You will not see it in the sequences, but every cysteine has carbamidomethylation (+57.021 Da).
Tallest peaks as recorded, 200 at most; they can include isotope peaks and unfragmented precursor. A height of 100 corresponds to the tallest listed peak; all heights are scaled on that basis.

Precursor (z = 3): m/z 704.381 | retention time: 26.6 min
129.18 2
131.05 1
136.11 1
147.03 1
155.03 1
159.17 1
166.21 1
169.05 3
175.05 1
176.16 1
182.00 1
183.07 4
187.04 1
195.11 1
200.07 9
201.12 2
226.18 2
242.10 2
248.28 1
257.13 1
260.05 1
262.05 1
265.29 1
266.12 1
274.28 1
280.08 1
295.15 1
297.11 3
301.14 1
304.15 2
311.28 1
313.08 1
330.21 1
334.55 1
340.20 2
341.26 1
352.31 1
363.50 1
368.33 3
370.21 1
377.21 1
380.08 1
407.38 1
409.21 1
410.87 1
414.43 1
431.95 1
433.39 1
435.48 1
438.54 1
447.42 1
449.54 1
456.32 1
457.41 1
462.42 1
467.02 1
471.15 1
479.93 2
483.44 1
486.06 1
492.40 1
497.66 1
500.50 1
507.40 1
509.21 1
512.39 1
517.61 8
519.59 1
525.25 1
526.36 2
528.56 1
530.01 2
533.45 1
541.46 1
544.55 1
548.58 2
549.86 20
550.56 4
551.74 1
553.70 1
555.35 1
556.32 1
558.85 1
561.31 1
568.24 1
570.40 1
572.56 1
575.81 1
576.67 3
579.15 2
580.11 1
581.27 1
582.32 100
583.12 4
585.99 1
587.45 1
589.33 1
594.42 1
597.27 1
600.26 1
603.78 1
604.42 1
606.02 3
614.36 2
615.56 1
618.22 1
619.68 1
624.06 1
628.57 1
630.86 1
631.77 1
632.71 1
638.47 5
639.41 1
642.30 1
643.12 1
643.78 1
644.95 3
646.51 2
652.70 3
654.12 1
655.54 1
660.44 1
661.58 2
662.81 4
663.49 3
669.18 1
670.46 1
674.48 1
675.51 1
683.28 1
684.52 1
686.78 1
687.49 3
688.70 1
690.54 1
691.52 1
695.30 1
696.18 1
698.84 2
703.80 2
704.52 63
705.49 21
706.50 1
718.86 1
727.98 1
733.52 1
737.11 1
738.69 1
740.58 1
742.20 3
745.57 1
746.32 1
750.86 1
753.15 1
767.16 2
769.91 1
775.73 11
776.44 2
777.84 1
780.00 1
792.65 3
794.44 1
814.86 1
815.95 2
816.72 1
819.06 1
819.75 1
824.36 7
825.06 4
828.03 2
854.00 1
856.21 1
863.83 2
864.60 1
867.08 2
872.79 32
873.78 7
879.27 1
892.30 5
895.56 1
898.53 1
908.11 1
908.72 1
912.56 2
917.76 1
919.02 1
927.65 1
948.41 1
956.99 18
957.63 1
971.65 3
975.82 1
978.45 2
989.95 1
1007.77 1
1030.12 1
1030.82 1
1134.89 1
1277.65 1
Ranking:
* AQPAPPPQPAPGYARPSRPR [99%]
Modifications: none
Elemental formula: C94H147N31O25
Monoisotopic mass: 2110.1184 Da
Matched intensity: 40%
Protein: SGNH hydrolase-type esterase domain-containing protein (TK0001_2453, A0A2N9ANZ5)
Position in protein: 102-121
Taxon: Methylorubrum extorquens
Measured neutral mass: 2110.121 Da
Residues whose order the peaks leave open: A1-Q2, P7-Q8, P9-R20
Annotated peaks: 662.81 y(12)++; 775.73 y(14)++ +PQ; 549.86 y(15)+++ +P; 872.79 y(16)++ +P; 582.32 y(16)+++; 956.99 y(18)++ +PA; 200.07 b(2) +AQ; 297.11 b(3) +P; 368.33 b(4) +A; 183.07 b(2)-NH3; 517.61 y(14)+++ or b(11)-H2O++

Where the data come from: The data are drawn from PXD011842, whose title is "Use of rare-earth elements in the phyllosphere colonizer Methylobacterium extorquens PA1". Sampled organism(s): Methylorubrum extorquens PA1. enzyme=trypsin. MS2 spectra: HCD, acquired on Orbitrap Fusion. The fragment scans are low resolution (about ±0.5 m/z).